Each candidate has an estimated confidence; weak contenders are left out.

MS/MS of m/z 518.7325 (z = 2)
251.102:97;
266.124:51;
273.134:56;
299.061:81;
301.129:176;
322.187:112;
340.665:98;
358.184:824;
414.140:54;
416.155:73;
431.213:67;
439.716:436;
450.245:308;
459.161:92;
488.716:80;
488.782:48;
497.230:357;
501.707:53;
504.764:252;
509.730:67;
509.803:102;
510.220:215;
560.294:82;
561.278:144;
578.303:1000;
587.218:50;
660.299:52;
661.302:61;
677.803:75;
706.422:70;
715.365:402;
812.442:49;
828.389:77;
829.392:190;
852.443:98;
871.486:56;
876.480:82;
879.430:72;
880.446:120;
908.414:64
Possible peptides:
* [Carbamyl]-DYHQQFR, probability 99%
Mods: carbamylation on the N-terminus; Chemical formula: C45H61N15O14; Bonds covered: 5 of 6; Order taken from the database: F6-R7
Fragment annotation:
578.303 y4
358.184 y5^2
439.716 y6^2
715.365 y5
450.245 y3
510.220 prec-NH3^2
301.129 internal YH
561.278 y4-NH3
322.187 y2
459.161 b3
560.294 y4-H2O
509.730 prec-H2O^2
273.134 internal YH-CO
266.124 internal HQ
587.218 b4

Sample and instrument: The biological source of the sample is Homo sapiens. Experimental condition: strain: BT-474; material: cultured breast cancer cells; extract: full proteome, hydrophilic strong anion exchange fractionation; fraction: 12. Proteolytic enzyme: trypsin. Acquired with HCD fragmentation.